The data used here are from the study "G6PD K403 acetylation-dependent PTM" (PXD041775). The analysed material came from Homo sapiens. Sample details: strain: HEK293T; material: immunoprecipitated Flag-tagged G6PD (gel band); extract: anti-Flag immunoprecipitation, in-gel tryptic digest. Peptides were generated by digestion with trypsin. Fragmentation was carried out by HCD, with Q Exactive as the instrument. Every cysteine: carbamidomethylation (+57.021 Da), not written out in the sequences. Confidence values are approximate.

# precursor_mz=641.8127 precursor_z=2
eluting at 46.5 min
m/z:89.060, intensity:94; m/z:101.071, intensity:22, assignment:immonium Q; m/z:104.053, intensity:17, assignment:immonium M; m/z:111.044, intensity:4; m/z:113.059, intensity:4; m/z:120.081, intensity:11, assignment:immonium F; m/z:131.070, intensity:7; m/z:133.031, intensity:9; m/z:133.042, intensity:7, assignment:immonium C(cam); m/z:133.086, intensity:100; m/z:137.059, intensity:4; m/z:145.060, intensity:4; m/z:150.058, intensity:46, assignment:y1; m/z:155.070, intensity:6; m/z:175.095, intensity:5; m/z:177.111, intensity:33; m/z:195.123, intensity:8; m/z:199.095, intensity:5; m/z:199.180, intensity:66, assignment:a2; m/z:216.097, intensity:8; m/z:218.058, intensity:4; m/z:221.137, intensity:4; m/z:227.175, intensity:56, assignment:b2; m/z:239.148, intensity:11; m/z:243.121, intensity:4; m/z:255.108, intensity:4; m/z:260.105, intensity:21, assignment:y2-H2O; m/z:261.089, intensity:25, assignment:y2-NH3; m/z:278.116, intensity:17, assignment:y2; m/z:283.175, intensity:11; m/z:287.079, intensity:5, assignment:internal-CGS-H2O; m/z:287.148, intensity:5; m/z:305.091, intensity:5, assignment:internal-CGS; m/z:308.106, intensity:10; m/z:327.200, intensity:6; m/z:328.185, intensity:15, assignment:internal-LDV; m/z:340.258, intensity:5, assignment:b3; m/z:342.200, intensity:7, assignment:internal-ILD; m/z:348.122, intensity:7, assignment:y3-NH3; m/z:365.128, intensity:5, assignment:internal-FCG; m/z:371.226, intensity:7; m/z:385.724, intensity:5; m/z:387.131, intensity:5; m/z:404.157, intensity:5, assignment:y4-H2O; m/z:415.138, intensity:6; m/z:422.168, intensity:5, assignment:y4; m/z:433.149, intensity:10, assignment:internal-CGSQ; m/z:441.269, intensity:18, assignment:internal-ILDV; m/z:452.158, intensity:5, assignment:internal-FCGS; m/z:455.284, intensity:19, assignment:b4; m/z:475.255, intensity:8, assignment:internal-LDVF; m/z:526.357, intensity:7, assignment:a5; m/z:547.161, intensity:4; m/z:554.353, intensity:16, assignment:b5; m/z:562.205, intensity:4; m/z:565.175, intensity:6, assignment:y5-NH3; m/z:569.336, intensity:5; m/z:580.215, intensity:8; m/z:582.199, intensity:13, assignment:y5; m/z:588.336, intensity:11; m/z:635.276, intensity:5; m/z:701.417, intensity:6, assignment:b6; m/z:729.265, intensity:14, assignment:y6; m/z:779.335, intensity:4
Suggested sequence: LILDVFCGSQM (confidence 99%)
Modified residues: only the fixed ones | Bonds covered: 8 of 10 | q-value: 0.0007 | Protein: Glucose-6-phosphate 1-dehydrogenase (G6PD, P11413) | Residues: 440-450 | Species: Homo sapiens | Measured neutral mass: 1281.611 Da | Cleavage: one end was not made by the enzyme